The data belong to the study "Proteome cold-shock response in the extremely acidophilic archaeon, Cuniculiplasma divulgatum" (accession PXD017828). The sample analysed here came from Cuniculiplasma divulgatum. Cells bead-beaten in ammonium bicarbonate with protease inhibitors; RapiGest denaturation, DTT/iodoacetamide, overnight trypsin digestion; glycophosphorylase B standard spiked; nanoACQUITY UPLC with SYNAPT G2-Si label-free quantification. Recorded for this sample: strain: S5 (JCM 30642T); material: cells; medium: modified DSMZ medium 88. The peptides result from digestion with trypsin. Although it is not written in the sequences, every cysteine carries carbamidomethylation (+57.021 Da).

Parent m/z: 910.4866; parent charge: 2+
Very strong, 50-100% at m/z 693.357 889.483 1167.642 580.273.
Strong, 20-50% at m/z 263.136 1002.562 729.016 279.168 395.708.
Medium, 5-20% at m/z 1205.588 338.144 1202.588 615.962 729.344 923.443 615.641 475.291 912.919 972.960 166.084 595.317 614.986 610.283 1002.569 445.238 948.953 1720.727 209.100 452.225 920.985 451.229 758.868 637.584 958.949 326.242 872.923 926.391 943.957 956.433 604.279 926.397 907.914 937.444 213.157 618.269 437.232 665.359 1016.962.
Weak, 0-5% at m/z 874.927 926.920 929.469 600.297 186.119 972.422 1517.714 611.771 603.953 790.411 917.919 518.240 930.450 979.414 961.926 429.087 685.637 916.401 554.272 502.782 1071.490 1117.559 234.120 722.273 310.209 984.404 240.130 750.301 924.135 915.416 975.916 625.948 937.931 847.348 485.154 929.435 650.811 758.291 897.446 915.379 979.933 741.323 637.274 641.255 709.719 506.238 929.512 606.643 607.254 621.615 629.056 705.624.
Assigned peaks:
452.225 y4
897.446 y8
213.157 b2
326.242 b3
Likeliest peptide: LVLPADTNVFNALYGGR
Conf.: good
Monoisotopic mass: 1818.9628 Da
Mass error: -2.3 ppm
Matched intensity: 2%
Bonds covered: 4 of 16
Taxon: Cuniculiplasma divulgatum
Observed mass: 1818.959 Da